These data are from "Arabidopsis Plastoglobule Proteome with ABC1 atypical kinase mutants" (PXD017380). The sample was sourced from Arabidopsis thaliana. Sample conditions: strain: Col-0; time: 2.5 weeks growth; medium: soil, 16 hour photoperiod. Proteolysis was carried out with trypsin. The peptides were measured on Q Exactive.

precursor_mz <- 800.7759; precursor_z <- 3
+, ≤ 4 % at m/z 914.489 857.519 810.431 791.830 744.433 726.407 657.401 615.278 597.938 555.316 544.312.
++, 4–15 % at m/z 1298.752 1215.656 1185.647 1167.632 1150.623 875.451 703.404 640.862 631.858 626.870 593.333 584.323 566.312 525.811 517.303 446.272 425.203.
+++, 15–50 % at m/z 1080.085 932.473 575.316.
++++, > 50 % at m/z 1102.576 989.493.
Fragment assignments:
y5 517.30
y7 +SV 703.40
y9 +GD 875.45
y10 +G 932.47
y11 +G 989.49
y12 +I 1102.58
y13 +I 1215.66
y23^2 1080.09
b5 555.32
b12 1185.65
b12^2 593.33
b13 +I 1298.75
y20-H2O^2 914.49
b4-NH3 425.20
b8-NH3 810.43
b12-H2O 1167.63
b12-H2O^2 584.32
b13-H2O^2 640.86
b15-NH3^2 726.41
Rank 1: QLAELSGKGVTTIIGGGDSVAAVEK
Conf.: 0.90
Molecular formula: C103H178N28O37; Monoisotopic mass: 2399.2908 Da; Share of listed intensity explained: 81%; Backbone bonds with an ion: 9 of 24; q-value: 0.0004; Measured neutral mass: 2399.306 Da